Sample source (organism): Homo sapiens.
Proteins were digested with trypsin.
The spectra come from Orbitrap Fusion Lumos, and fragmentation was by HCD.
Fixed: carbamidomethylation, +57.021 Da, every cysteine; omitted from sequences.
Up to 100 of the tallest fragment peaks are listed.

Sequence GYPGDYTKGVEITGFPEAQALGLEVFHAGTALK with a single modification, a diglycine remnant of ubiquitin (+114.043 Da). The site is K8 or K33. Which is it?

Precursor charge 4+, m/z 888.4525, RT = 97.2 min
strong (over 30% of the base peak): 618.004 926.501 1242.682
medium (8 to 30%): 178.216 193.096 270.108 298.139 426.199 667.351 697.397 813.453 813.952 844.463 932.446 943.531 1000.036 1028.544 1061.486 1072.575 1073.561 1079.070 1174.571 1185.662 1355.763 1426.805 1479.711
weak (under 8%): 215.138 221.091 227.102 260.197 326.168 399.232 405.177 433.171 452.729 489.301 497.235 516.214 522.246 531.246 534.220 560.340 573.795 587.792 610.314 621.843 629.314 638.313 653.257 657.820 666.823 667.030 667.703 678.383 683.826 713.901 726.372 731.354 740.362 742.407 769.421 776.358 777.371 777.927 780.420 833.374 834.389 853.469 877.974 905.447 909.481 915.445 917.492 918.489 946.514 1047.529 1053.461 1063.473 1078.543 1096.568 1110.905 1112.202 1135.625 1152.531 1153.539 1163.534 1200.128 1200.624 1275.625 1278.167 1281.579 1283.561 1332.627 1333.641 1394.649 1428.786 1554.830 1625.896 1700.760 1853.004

y18+++ at 618.004, y20++ at 1028.544 and y12 at 1242.682 can be matched with the modification on K8, but not with it on K33. The modification lies on K8, hence GYPGDYTK(+114.04)GVEITGFPEAQALGLEVFHAGTALK.

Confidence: 99%
Identified fragments:
m/z 193.096: a2
m/z 215.138: int. IT
m/z 221.091: b2
m/z 227.102: int. PE
m/z 260.197: y2
m/z 270.108: int. PGD
m/z 298.139: int. PEA
m/z 399.232: int. K(+114.04)GV
m/z 426.199: int. PEAQ
m/z 433.171: int. YPGD
m/z 489.301: y5
m/z 497.235: int. PEAQA
m/z 534.220: int. PGDYT
m/z 560.340: y6
m/z 610.314: int. PEAQAL
m/z 618.004: y18+++
m/z 621.843: y12++
m/z 653.257: b6
m/z 667.030: y19+++
m/z 678.383: y13++
m/z 697.397: y7
m/z 713.901: y14++
m/z 769.421: y15-NH3++
m/z 776.358: int. PGDYTK(+114.04)
m/z 777.927: y15++
m/z 813.453: y16++
m/z 813.952: y16++ M+1
m/z 844.463: y8
m/z 877.974: y17++
m/z 917.492: y18-H2O++
m/z 926.501: y18++
m/z 943.531: y9
m/z 1000.036: y19++
m/z 1028.544: y20++
m/z 1053.461: b9
m/z 1072.575: y10
m/z 1078.543: y30+++
m/z 1079.070: y21++
m/z 1110.905: y31+++
m/z 1135.625: y22++
m/z 1152.531: b10
m/z 1153.539: b10 M+1
m/z 1174.571: b22-H2O++
m/z 1185.662: y11
m/z 1200.128: y23++
m/z 1200.624: y23++ M+1
m/z 1242.682: y12
m/z 1278.167: y25++
m/z 1281.579: b11
m/z 1355.763: y13
m/z 1394.649: b12
m/z 1426.805: y14
m/z 1625.896: y16